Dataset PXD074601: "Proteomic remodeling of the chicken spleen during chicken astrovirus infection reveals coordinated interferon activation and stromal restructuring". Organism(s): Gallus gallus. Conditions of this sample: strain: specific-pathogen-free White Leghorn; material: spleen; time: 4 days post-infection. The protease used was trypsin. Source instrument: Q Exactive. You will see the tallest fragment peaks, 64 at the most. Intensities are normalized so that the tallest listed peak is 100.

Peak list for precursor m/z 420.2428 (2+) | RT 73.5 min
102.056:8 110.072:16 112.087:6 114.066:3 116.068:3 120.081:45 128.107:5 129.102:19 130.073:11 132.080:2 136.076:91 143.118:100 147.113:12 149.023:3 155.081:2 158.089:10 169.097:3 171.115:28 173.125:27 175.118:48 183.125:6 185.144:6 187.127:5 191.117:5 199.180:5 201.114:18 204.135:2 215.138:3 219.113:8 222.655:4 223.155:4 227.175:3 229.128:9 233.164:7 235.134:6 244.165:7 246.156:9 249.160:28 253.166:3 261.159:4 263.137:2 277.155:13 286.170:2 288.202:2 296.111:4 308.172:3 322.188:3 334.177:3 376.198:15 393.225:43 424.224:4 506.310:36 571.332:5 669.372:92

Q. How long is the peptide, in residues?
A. 7 residues in total.

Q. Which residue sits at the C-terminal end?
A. That is arginine (R).

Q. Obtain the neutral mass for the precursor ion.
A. It comes to 838.471 Da, via (m/z − 1.00728) × 2.

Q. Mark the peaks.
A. 175.118 (y1) | 246.156 (y2) | 393.225 (y3) | 506.310 (y4) | 669.372 (y5) | 171.115 (b2) | 334.177 (b3) | 229.128 (y2-NH3) | 376.198 (y3-NH3) | 143.118 (a2) | 191.117 (internal FA-CO) | 219.113 (internal FA) | 233.164 (internal IF-CO) | 249.160 (internal YI-CO) | 261.159 (internal IF) | 277.155 (internal YI) | 424.224 (internal YIF) | 112.087 (imm. R-NH3) | 120.081 (imm. F) | 136.076 (imm. Y)

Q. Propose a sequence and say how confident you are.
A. AVYIFAR
ID confidence: 99%

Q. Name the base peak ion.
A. That peak, m/z 143.118, is a2: the first 2 residues (AV), charge 1+, minus CO.

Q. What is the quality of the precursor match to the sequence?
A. Using the theoretical m/z of 420.2423, one obtains an error of +1.1 ppm.